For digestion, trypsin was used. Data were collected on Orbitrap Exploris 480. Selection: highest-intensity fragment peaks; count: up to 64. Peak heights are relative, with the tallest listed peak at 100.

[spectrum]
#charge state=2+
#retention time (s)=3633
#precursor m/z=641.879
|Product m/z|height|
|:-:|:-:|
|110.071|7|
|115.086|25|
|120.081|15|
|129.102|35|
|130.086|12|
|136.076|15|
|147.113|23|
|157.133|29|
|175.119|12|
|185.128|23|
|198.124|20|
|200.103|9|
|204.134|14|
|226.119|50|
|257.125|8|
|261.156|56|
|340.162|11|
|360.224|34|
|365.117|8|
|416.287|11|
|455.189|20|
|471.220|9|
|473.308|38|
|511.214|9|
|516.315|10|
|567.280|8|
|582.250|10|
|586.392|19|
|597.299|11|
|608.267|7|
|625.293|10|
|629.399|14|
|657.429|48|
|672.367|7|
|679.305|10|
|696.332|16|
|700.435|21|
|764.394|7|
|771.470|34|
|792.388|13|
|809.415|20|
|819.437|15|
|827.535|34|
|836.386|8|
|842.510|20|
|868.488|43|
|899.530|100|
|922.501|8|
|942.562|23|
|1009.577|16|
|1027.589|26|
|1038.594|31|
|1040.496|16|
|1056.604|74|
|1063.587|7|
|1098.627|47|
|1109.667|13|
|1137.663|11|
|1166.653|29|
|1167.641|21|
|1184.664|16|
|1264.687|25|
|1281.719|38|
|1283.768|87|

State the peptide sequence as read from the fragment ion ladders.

At charge 2+, a precursor m/z of 641.879 gives a neutral mass of 1281.743 Da.

y-ion series, C-terminus onward, starting at 19.018 (water plus a proton):
y1 175.119: +156.101 = R
y 516.315: +341.196 = unidentified residues
y 629.399: +113.084 = L/I
y 700.435: +71.036 = A
y 771.470: +71.035 = A
y 842.510: +71.040 = A
y 899.530: +57.020 = G
y 1027.589: +128.059 = Q
y 1098.627: +71.038 = A
The last y ion falls 184.12 short of MH+, which corresponds to a gap consistent with A + L/I

So far the sequence reads [184.12]AQGAAAL[341.196]R, with masses in place of the unread parts. I and L are not distinguished.

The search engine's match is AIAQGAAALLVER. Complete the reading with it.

AI weighs 184.121, for the gap of 184.12.
LVE weighs 341.195, for the gap of 341.196.
Its calculated mass is 1281.740 Da, and the precursor gives 1281.743.

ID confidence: confident, 99%
Matched peaks: 157.133 a2, 175.119 y1, 185.128 b2, 200.103 int(GAA), 257.125 int(AQG), 516.315 y4, 629.399 y5, 700.435 y6, 771.470 y7, 842.510 y8, 899.530 y9, 1009.577 y10-H2O, 1027.589 y10, 1098.627 y11